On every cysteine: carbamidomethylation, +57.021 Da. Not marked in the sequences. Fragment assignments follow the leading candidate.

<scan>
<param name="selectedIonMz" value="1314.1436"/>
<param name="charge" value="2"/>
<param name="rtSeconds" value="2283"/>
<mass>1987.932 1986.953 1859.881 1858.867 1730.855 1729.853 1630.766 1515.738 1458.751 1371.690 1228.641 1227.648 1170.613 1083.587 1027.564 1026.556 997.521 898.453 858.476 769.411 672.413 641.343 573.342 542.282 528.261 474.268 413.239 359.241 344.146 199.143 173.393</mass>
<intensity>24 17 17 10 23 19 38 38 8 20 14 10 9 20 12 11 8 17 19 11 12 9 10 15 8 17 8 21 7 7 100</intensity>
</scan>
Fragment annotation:
359.241 y3 +AIR
474.268 y4 +D
573.342 y5 +V
672.413 y6 +V
858.476 y8 +GE
1026.556 y10 +PA
1083.587 y11 +G
1170.613 y12 +S
1227.648 y13 +G
1371.690 y15 +GS
1515.738 y17 +GS
1630.766 y18 +D
1729.853 y19 +V
1858.867 y20 +E
1986.953 y22 +GA
199.143 b2 +VV
413.239 b4 +VN(+0.98)
528.261 b5 +D
641.343 b6 +L
769.411 b8 +GA
898.453 b9 +E
997.521 b10 +V
344.146 internal N(+0.98)DL
1027.564 y10 isotope
1228.641 y13 isotope
1730.855 y19 isotope
1859.881 y20 isotope
Rank 1: VVVN(+0.98)DLGAEVDGSGSGSGPAGEVVDAIR, 95%
Elemental formula: C109H179N31O44
Precursor mass error: +0.2 ppm
Protein's organism: Ferrimicrobium acidiphilum
Precursor neutral mass: 2626.273 Da
Order not fixed by the main ion series: V3-N4, G7-A8, G12-S13, G14-S15, P19-A20, G21-E22, A26-R28

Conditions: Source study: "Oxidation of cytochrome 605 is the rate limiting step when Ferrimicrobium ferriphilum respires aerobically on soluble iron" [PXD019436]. Source species: Ferrimicrobium acidiphilum DSM 19497. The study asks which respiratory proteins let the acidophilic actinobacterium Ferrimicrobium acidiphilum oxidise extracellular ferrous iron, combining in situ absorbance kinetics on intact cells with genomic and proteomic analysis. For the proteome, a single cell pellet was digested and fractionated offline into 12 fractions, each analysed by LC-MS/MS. Conditions of this sample: run type: fraction series; strain: DSM 19497; material: cells; fraction: basic reverse phase fraction 06. The peptides come from proteins digested with trypsin. Peptides were fragmented with HCD and the spectra were recorded on Orbitrap Fusion.